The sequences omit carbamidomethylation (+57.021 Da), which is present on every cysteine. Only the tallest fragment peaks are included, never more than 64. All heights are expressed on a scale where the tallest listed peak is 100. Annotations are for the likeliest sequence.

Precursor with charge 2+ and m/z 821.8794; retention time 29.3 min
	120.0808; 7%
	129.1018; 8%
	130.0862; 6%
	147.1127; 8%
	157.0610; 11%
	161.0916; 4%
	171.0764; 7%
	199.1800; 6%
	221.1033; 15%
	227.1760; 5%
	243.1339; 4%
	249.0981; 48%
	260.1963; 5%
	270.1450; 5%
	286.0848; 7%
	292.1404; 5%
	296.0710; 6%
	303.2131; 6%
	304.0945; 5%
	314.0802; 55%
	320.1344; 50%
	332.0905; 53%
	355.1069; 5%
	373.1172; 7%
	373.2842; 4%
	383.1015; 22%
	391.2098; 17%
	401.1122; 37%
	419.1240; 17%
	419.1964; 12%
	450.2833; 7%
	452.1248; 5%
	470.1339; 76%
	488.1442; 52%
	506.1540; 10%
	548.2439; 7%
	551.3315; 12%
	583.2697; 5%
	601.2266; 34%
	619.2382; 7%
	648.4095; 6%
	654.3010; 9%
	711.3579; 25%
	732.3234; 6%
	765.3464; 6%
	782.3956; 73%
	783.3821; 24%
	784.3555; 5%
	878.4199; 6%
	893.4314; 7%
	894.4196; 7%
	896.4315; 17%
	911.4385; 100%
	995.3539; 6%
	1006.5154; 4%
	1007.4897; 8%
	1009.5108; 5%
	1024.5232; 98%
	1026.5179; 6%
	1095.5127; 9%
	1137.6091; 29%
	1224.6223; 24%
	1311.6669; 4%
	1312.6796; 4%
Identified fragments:
| m/z | ion |
|---|---|
| 147.1127 | y1 +K |
| 260.1963 | y2 +L |
| 373.2842 | y3 +L |
| 648.4095 | y5 +FQ |
| 1095.5127 | y9 |
| 249.0981 | b2 +(pyro)-EH |
| 320.1344 | b3 +A |
| 419.1964 | b4 +V |
| 548.2439 | b5 +E |
| 995.3539 | b9 |
| 129.1018 | y1-H2O |
| 130.0862 | y1-NH3 |
| 221.1033 | a2 |
| 292.1404 | a3 |
| 391.2098 | a4 |
| 120.0808 | immonium F |
Match: (pyro)-EHAVEGDCDFQLLK
Confidence in the match: 70%
Lower-ranked matches: something else (confidence 30%)
Measured neutral mass: 1641.744 Da

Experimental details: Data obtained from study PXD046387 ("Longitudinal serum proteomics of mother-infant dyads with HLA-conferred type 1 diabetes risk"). Sampled organism(s): Homo sapiens. Conditions of this sample: material: serum; clinical group: HLA-conferred type 1 diabetes risk; time: time of delivery. Proteolytic enzyme: trypsin. MS/MS on Q Exactive HF, fragmentation by HCD.